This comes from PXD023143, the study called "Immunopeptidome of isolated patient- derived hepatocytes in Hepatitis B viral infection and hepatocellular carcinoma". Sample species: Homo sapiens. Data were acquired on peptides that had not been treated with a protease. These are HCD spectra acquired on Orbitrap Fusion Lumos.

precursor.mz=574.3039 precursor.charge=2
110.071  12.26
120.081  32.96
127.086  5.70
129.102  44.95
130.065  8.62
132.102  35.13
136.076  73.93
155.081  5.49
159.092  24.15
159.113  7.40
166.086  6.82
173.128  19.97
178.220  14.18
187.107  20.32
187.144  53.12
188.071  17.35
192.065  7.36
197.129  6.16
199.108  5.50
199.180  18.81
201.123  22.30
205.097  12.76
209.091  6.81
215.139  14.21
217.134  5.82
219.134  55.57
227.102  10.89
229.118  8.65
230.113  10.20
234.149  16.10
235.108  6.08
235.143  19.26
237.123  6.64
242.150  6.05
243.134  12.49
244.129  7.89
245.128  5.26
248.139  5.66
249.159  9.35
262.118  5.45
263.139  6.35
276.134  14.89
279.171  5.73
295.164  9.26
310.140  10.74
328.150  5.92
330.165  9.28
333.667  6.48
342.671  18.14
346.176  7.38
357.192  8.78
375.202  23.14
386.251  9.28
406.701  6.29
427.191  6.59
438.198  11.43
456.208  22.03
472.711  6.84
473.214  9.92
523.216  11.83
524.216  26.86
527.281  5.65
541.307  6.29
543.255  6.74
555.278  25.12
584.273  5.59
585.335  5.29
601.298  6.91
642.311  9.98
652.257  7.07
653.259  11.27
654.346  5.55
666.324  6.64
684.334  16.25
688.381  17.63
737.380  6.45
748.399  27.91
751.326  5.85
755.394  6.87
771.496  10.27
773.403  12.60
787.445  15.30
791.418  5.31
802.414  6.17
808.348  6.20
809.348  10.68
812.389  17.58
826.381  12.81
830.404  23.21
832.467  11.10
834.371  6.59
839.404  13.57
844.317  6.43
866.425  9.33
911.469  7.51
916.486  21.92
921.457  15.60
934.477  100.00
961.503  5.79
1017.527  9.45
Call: QFVPETQVSL [99%]
Bond coverage: 6 of 9 | Protein match: Cytochrome b-c1 complex subunit 1, mitochondrial (UQCRC1, P31930) | Protein positions: 43-52 | Taxon: Homo sapiens
Identified fragments: 120.08 -> immonium F, 132.10 -> y1+, 201.12 -> y2-H2O+, 219.13 -> y2+, 248.14 -> a2+, 276.13 -> b2+, 310.14 -> internal PET-H2O, 328.15 -> internal PET, 357.19 -> b3-H2O+, 375.20 -> b3+, 456.21 -> internal PETQ, 555.28 -> internal PETQV, 584.27 -> b5-NH3+, 601.30 -> b5+, 642.31 -> internal PETQVS, 684.33 -> b6-H2O+, 755.39 -> y7-H2O+, 773.40 -> y7+, 802.41 -> a7+, 812.39 -> b7-H2O+, 830.40 -> b7+, 911.47 -> b8-H2O+